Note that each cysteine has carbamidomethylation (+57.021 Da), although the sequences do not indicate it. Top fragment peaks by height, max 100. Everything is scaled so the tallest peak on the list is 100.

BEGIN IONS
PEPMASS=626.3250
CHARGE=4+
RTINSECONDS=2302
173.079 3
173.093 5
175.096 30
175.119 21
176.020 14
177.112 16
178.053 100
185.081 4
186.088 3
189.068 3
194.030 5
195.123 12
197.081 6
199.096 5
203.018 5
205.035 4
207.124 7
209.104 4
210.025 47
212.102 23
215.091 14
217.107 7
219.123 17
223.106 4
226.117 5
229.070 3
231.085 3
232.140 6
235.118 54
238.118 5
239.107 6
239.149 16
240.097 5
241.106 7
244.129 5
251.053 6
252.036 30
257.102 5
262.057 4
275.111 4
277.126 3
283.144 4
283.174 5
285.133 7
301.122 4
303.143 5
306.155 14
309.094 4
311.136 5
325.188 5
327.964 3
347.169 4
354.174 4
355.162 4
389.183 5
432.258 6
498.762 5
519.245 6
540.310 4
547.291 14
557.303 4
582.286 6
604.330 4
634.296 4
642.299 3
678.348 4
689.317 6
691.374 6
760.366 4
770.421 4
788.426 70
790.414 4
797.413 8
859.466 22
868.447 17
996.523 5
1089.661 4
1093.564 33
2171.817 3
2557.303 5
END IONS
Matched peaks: 175.119 [y1 +R], 232.140 [y2 +G], 432.258 [y4 +TV], 691.374 [y7 +STA], 788.426 [y8 +P], 859.466 [y9 +A], 996.523 [y10 +H], 498.762 [y10++], 1093.564 [y11 +P], 547.291 [y11++], 540.310 [b5], 797.413 [b7 +EQ], 868.447 [b8 +A], 770.421 [y8-H2O], 226.117 [internal-TAA-H2O], 244.129 [internal-TAA], 306.155 [internal-APH], 325.188 [internal-PNI], 582.286 [internal-PNIEQ]
Sequence: KSPNIEQAVQTAAAPHAPSTATVGR
Posterior probability: 99%
Calculated monoisotopic mass: 2501.2986 Da
Precursor mass error: -11.1 ppm
Cleavages seen: 11 of 24
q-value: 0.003
Stretches of unproven order: K1-I5, E6-Q7, V9-A14, S19-A21, T22-V23

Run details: The biological material was derived from Xenopus laevis. Sample conditions: material: oocyte lysate, cross-linked, size-exclusion void-volume fractions; time: stage II oocyte. enzyme=trypsin. Run on Q Exactive.